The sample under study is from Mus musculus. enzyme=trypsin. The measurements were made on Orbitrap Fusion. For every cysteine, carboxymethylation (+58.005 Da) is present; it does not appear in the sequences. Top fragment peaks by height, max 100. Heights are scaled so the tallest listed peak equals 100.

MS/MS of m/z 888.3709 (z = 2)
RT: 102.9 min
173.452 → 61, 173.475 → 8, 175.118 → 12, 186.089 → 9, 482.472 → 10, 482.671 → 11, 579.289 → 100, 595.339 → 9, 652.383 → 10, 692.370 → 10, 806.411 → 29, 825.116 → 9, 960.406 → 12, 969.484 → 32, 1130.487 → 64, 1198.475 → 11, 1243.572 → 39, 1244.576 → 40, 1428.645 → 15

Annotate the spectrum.
175.118 = y1+ | 579.289 = y5+ | 692.370 = y6+ | 806.411 = y7+ | 1130.487 = y9+ | 1243.572 = y10+ | 1244.576 = y10+ 13C | 1428.645 = y12+

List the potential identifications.
CGEGQLCYNLPGSYR [high, 99%]

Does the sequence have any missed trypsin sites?
The peptide contains none.

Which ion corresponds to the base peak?
The signal at m/z 579.289 corresponds to y5+, namely the last 5 residues (PGSYR), charge 1+.

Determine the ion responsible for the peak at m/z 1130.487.
The peak at m/z 1130.487 comes from y9+, that is, the last 9 residues (CYNLPGSYR), charge 1+.

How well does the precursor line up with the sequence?
From the calculated m/z, 888.3718, an error of -1.0 ppm follows.